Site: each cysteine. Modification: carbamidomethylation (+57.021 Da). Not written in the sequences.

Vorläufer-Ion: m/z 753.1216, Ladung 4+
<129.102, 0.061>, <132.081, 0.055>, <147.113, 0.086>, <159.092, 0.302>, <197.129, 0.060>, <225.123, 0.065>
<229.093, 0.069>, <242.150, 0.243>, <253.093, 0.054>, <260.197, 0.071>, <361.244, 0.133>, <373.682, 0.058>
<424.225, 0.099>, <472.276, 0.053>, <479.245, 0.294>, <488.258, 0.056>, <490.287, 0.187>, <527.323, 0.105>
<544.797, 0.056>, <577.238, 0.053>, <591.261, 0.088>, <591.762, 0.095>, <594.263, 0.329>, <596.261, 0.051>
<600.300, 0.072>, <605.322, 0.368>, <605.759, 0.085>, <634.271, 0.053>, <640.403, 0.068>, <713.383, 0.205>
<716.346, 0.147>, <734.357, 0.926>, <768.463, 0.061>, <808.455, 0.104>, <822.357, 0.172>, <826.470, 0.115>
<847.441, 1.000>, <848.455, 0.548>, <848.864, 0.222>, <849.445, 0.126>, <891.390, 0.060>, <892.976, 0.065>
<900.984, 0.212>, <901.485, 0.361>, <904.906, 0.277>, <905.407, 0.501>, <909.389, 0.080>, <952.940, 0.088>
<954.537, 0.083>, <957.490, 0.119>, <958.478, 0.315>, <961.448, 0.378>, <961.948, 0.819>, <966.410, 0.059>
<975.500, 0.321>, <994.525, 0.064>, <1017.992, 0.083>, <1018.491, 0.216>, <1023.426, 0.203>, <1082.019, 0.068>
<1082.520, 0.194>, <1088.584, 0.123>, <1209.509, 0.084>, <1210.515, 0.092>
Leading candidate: NNLHDPMSGGWGEGKDLLLQLEDETLK (firm, 99%)
Calculated monoisotopic mass: 3008.4550 Da
Mass error: +0.8 ppm
Precursor neutral mass: 3008.457 Da
Residues whose order the peaks leave open: L3-D5, P6-M7, G12-L17, E22-D23
Marked peaks:
<129.102, 0.061> "y1-H2O", <132.081, 0.055> "unknown", <147.113, 0.086> "y1", <159.092, 0.302> "imm W", <197.129, 0.060> "unknown", <225.123, 0.065> "unknown"
<229.093, 0.069> "b2", <242.150, 0.243> "LQ internal", <253.093, 0.054> "HD internal", <260.197, 0.071> "y2", <361.244, 0.133> "y3", <373.682, 0.058> "unknown"
<424.225, 0.099> "y7++", <472.276, 0.053> "y4-H2O", <479.245, 0.294> "unknown", <488.258, 0.056> "y8++", <490.287, 0.187> "y4", <527.323, 0.105> "unknown"
<544.797, 0.056> "y9++", <577.238, 0.053> "b5-NH3", <591.261, 0.088> "unknown", <591.762, 0.095> "unknown", <594.263, 0.329> "b5", <596.261, 0.051> "unknown"
<600.300, 0.072> "unknown", <605.322, 0.368> "unknown", <605.759, 0.085> "unknown", <634.271, 0.053> "unknown", <640.403, 0.068> "unknown", <713.383, 0.205> "unknown"
<716.346, 0.147> "y6-H2O", <734.357, 0.926> "y6", <768.463, 0.061> "unknown", <808.455, 0.104> "unknown", <822.357, 0.172> "b7", <826.470, 0.115> "unknown"
<847.441, 1.000> "y7", <848.455, 0.548> "unknown", <848.864, 0.222> "unknown", <849.445, 0.126> "unknown", <891.390, 0.060> "unknown", <892.976, 0.065> "unknown"
<900.984, 0.212> "y16++", <901.485, 0.361> "y16++ isotope", <904.906, 0.277> "b17++", <905.407, 0.501> "b17++ isotope", <909.389, 0.080> "b8", <952.940, 0.088> "b18-NH3++"
<954.537, 0.083> "unknown", <957.490, 0.119> "y8-H2O", <958.478, 0.315> "y8-NH3", <961.448, 0.378> "b18++", <961.948, 0.819> "b18++ isotope", <966.410, 0.059> "b9"
<975.500, 0.321> "y8", <994.525, 0.064> "unknown", <1017.992, 0.083> "b19++", <1018.491, 0.216> "unknown", <1023.426, 0.203> "b10", <1082.019, 0.068> "b20++"
<1082.520, 0.194> "unknown", <1088.584, 0.123> "y9", <1209.509, 0.084> "b11", <1210.515, 0.092> "b11 isotope"

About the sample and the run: Source species: Homo sapiens. Digestion: trypsin. Frag. method: HCD.